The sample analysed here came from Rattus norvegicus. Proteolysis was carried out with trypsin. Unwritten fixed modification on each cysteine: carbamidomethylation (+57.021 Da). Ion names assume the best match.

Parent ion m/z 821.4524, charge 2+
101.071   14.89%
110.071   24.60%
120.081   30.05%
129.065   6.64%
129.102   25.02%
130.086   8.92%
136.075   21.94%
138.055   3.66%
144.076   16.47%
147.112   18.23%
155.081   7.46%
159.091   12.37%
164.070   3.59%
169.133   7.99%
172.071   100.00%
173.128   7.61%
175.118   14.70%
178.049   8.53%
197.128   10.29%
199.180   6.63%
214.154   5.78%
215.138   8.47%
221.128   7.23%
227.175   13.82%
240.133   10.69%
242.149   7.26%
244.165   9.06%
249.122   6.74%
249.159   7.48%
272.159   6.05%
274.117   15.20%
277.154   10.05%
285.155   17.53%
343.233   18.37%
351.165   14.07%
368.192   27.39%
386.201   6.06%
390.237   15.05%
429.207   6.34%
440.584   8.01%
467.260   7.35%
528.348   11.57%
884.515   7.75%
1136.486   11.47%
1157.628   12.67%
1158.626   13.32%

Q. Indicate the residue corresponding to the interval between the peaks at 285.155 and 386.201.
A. Gap: 101.046 | Match: threonine (T) | Residue mass: 101.048

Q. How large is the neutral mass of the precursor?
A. 1640.890 Da, where the mass equals 2 times (m/z − 1.00728).

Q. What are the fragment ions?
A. {"101.07": "immonium Q", "129.10": "y1-H2O", "130.09": "y1-NH3", "144.08": "a1", "147.11": "y1", "159.09": "immonium W", "169.13": "internal PV-CO", "172.07": "b1", "197.13": "internal PV", "214.15": "internal LQ-CO", "215.14": "internal IT", "242.15": "internal LQ", "274.12": "internal SW", "285.16": "b2", "343.23": "y3", "368.19": "b3-H2O", "386.20": "b3", "429.21": "internal QDGK", "467.26": "b4-H2O", "528.35": "y5", "884.52": "y8", "1157.63": "y10", "1158.63": "y10 13C"}

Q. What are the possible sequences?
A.
* [Carbamyl]-QITVSWLQDGKPVK, probability 0.90